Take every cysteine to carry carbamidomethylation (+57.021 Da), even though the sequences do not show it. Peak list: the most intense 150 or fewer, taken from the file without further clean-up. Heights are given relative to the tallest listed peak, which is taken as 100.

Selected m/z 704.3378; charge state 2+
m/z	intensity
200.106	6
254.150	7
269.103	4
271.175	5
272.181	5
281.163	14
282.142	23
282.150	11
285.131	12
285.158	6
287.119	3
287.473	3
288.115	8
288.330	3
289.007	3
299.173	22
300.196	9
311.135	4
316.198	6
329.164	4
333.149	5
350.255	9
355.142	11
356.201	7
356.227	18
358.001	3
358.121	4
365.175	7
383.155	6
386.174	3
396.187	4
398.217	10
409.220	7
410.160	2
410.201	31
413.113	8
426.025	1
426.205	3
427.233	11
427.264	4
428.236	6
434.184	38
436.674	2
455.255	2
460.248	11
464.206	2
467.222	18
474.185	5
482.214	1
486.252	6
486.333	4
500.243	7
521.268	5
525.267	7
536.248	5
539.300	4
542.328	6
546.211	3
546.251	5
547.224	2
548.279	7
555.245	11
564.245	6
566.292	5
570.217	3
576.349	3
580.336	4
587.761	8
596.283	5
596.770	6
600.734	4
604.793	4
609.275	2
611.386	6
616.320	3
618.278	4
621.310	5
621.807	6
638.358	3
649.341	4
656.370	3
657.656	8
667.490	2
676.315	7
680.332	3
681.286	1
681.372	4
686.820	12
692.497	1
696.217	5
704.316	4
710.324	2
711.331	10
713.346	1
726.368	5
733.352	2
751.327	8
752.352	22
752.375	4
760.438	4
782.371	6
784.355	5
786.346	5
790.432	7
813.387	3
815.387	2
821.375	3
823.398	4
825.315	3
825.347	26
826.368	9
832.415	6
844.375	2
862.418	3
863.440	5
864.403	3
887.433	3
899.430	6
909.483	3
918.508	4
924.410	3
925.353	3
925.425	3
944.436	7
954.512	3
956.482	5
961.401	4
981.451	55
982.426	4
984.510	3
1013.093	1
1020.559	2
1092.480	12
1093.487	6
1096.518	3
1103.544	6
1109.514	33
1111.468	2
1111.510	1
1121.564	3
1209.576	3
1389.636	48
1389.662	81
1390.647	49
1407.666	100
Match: QAVQGVDYIFHM
Confidence: 99%
Mods: none
Chemical formula: C64H94N16O18S
Mass error: -3.0 ppm
Explained intensity: 40%
Bonds covered: 8 of 11
From protein: NAD-dependent epimerase/dehydratase (Amuc_0029, B2UL87)
Residues: 61-72
Organism: Akkermansia muciniphila
Order not shown by the fragments: Q1-A2, Y8-I9, H11-M12
Assignments:
  200.106 b2
  271.175 a3
  281.163 b3-H2O
  282.142 b3-NH3
  285.158 internal-VQG
  287.119 y2
  299.173 b3
  398.217 internal-IFH
  409.220 b4-H2O
  410.201 b4-NH3
  427.233 b4
  428.236 b4 iso1
  434.184 y3
  467.222 b5-NH3
  546.251 y9-H2O^2
  566.292 b6-NH3
  596.283 y10-NH3^2
  604.793 y10^2
  621.310 b11-NH3^2
  621.807 b11-NH3^2 iso1
  680.332 b7-H2O
  710.324 y5
  825.347 y6
  844.375 b8-NH3
  924.410 y7
  956.482 b9-H2O
  981.451 y8
  1092.480 y9-NH3
  1093.487 y9-NH3 iso1
  1103.544 b10-H2O
  1109.514 y9
  1121.564 b10
  1407.666 p

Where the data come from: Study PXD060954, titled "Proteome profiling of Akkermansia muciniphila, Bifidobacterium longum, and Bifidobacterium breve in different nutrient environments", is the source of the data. Biological source: Akkermansia muciniphila ATCC BAA-835. Sample details: strain: ATCC BAA-835; treatment: monoculture; medium: BHI base medium; material: cell pellet; time: 24 h. Protease used: trypsin. The measurements were made on timsTOF Pro.